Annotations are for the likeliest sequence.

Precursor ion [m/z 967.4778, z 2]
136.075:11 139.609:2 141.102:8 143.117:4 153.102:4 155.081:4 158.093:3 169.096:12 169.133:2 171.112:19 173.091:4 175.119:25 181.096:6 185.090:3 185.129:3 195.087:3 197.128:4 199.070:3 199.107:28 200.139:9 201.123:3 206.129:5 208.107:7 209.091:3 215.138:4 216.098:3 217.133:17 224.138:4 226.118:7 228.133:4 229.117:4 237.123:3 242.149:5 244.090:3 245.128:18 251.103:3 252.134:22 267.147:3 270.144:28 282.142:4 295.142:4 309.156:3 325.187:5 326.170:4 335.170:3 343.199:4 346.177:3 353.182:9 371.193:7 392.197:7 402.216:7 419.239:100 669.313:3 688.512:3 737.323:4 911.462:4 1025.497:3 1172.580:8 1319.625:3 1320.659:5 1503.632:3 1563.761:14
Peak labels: 175.12 y1 +R; 419.24 y3 +PF; 911.46 y7; 1025.50 y8 +N; 1172.58 y9 +F; 1319.63 y10 +F; 1563.76 y12 +PF; 199.11 b2 +TP; 270.14 b3 +A; 371.19 b4 +T; 158.09 y1-NH3; 402.22 y3-NH3; 181.10 b2-H2O; 252.13 b3-H2O; 353.18 b4-H2O; 171.11 a2; 242.15 a3; 343.20 a4; 141.10 int. PA-CO; 155.08 int. AT-H2O; 169.10 int. PA; 173.09 int. AT; 197.13 int. TL-H2O; 215.14 int. TL; 216.10 int. NT; 217.13 int. PF-CO; 245.13 int. PF; 267.15 int. FF-CO; 295.14 int. FF; 346.18 int. TPF; 392.20 int. PFF; 136.08 immonium Y
Rank 1: TPATPFFFNTLYDPFR, near certain
Modified residues: none
Chemical formula: C95H128N20O24
Monoisotopic mass: 1932.9410 Da
Share of listed intensity explained: 77%
Cleavages seen: 9 of 15
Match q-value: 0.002
Measured neutral mass: 1932.941 Da
Order not shown by the fragments: T1-P2, P5-F6, T10-D13, P14-F15

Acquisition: The protease here was trypsin. Frag. method: HCD.